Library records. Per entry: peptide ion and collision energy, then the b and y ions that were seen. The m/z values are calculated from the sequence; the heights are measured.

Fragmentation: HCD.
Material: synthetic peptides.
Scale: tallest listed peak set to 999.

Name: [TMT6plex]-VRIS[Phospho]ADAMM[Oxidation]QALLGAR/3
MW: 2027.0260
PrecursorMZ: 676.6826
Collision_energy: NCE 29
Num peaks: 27
175.119 130 y1
243.174 70 b2++
246.156 20 y2
299.716 30 b3++
303.178 170 y3
383.215 130 b4++
416.262 130 y4
418.733 60 b5++
438.242 60 y8++
476.247 999 b6++
503.762 30 y9++
511.765 400 b7++
529.346 130 y5
577.286 300 b8++
600.383 160 y6
650.803 170 b9++
714.833 110 b10++
728.441 140 y7
750.351 120 b11++
806.893 100 b12++
836.459 50 b5
863.435 50 b13++
875.477 70 y8
1006.517 80 y9
1077.554 150 y10
1192.581 30 y11
1263.618 50 y12

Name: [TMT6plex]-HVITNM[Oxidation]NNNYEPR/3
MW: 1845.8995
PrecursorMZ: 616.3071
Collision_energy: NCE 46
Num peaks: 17
175.119 280 y1
184.118 20 b1++
233.652 40 b2++
272.172 879 y2
290.194 20 b3++
340.718 30 b4++
367.229 999 b1
397.740 30 b5++
401.214 60 y3
466.298 799 b2
564.278 110 y4
579.382 220 b3
678.321 70 y5
680.429 60 b4
792.363 50 y6
794.472 50 b5
906.406 50 y7

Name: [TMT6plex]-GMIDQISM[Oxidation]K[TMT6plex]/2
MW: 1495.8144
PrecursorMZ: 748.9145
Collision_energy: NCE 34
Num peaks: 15
287.192 170 b1
376.276 340 y1
418.232 430 b2
523.311 40 y2
531.316 230 b3
610.343 160 y3
646.343 999 b4
723.427 50 y4
774.402 400 b5
851.486 130 y5
887.486 280 b6
966.513 40 y6
974.518 110 b7
1079.597 30 y7
1121.553 50 b8

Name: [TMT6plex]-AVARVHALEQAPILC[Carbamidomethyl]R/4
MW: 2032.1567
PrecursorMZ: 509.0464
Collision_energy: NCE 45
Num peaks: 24
175.119 739 y1
288.519 90 b6+++
301.207 170 b1
312.198 50 b7+++
314.211 190 b4++
329.689 100 y5++
335.150 190 y2
363.745 50 b5++
392.907 30 b9+++
400.276 110 b2
432.274 789 b6++
448.234 599 y3
467.793 789 b7++
471.313 40 b3
524.335 500 b8++
561.318 420 y4
588.856 759 b9++
652.885 260 b10++
658.370 999 y5
688.404 60 b11++
729.408 80 y6
863.541 60 b6
934.578 50 b7
1176.705 40 b9

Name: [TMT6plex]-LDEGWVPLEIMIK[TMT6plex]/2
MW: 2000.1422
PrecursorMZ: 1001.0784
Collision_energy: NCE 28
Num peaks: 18
343.254 150 b1
376.276 330 y1
458.281 280 b2
489.360 170 y2
587.324 190 b3
620.400 200 y3
644.345 100 b4
733.484 150 y4
830.425 410 b5
929.493 999 b6
1072.664 939 y7
1171.732 210 y8
1268.672 150 b9
1357.812 60 y9
1414.833 140 y10
1512.797 110 b11
1543.876 120 y11
1658.902 70 y12

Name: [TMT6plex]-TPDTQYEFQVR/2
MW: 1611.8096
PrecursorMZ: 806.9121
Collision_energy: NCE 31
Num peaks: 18
175.119 380 y1
274.187 40 y2
331.218 999 b1
543.298 460 b3
549.314 260 y4
641.807 80 y10++
644.345 60 b4
772.404 220 b5
841.420 70 y6
935.467 80 b6
969.479 60 y7
1064.510 200 b7
1070.526 430 y8
1185.553 50 y9
1211.578 40 b8
1282.606 539 y10
1339.637 40 b9
1438.705 40 b10

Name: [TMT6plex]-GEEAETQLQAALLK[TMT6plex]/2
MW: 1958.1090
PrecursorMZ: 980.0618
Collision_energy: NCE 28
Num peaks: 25
287.192 50 b1
376.276 999 y1
416.234 230 b2
489.360 549 y2
545.277 340 b3
602.444 340 y3
616.314 230 b4
673.481 340 y4
744.518 330 y5
745.357 390 b5
846.404 170 b6
872.577 260 y6
974.463 340 b7
985.661 220 y7
1087.547 250 b8
1113.719 120 y8
1214.767 200 y9
1215.605 130 b9
1286.643 160 b10
1343.810 80 y10
1357.680 180 b11
1414.847 100 y11
1470.764 160 b12
1543.889 50 y12
1583.848 120 b13

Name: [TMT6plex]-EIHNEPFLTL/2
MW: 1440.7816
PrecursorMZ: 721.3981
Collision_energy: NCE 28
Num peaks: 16
233.150 100 y2
346.234 30 y3
359.213 50 b1
426.724 460 b5++
472.297 50 b2
475.251 330 b6++
548.785 999 b7++
590.355 210 y5
605.327 599 b8++
609.356 120 b3
655.851 230 b9++
719.397 10 y6
723.399 100 b4
852.441 500 b5
1096.562 40 b7
1209.646 30 b8

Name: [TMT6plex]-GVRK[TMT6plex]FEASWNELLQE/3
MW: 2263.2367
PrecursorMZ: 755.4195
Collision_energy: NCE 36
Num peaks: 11
148.060 60 y1
276.119 100 y2
389.203 20 y3
523.847 10 b5++
623.887 30 b7++
667.403 70 b8++
760.443 50 b9++
817.464 310 b10++
881.986 999 b11++
938.528 300 b12++
995.070 70 b13++

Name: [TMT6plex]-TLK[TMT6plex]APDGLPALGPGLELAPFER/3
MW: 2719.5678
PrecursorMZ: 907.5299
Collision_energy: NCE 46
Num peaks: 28
175.119 809 y1
226.119 240 y3++
304.162 40 y2
331.218 450 b1
401.284 320 b3++
436.802 280 b4++
444.302 300 b2
485.328 50 b5++
542.842 999 b6++
548.283 420 y4
571.353 789 b7++
619.320 330 y5
627.895 390 b8++
676.421 90 b9++
711.940 120 b10++
732.404 340 y6
801.560 400 b3
861.446 150 y7
872.597 240 b4
974.531 90 y8
1031.552 180 y9
1084.677 190 b6
1128.605 260 y10
1141.698 120 b7
1185.626 270 y11
1298.710 90 y12
1466.800 140 y14
1636.906 60 y16

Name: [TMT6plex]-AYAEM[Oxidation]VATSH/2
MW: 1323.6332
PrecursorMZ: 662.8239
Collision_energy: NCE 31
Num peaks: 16
156.077 999 y1
243.109 589 y2
301.207 70 b1
344.156 280 y3
415.194 150 y4
464.271 80 b2
514.262 30 y5
535.308 100 b3
661.297 20 y6
664.350 210 b4
811.386 260 b5
910.454 150 b6
981.491 170 b7
1024.440 10 y9
1082.539 120 b8
1169.571 70 b9